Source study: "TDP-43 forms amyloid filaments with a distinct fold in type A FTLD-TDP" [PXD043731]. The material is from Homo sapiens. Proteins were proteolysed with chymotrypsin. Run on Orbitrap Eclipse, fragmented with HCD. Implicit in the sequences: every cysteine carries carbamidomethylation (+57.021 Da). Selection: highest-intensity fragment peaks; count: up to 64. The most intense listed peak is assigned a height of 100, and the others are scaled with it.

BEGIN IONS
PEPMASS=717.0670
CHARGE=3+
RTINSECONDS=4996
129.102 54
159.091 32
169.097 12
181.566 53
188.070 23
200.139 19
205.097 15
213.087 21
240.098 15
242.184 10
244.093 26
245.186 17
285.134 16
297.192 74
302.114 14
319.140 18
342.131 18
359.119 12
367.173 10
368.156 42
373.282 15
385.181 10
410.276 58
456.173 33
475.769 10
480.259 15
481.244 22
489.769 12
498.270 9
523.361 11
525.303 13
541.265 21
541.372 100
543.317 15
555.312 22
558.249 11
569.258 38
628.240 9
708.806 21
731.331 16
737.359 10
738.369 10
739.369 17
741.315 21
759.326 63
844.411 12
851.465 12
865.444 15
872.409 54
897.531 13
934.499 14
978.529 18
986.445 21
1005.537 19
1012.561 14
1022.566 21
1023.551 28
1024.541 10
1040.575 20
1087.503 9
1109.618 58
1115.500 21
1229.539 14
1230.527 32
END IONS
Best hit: QQQLKELTAPDENIPAKIL
ID confidence: good
Modified residues: none
Molecular formula: C95H161N25O31
Monoisotopic mass: 2148.1790 Da
Explained intensity: 47%
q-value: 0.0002
Source protein: DNA topoisomerase 1 (TOP1, P11387)
Position in protein: 599-617
Taxon: Homo sapiens
Stretches of unproven order: K5-A9, E12-I14, P15-A16
Explained peaks: 541.372: y5+, 297.192: int(PAK), 410.276: int(IPAK), 1109.618: y10+, 368.156: b3-NH3+, 569.258: int(PDENI), 456.173: int(PDEN), 1023.551: b9-NH3+, 555.312: y10++, 481.244: b4-NH3+, 1022.566: b9-H2O+, 1040.575: b9+, 342.131: int(PDE), 739.369: b13-H2O++, 245.186: y2+, 373.282: y3+, 480.259: b4-H2O+, 240.098: b2-NH3+, 1012.561: y9+, 897.531: y8+, 851.465: b7-NH3+, 359.119: int(DEN), 367.173: b3-H2O+, 738.369: b6-NH3+, 385.181: b3+, 498.270: b4+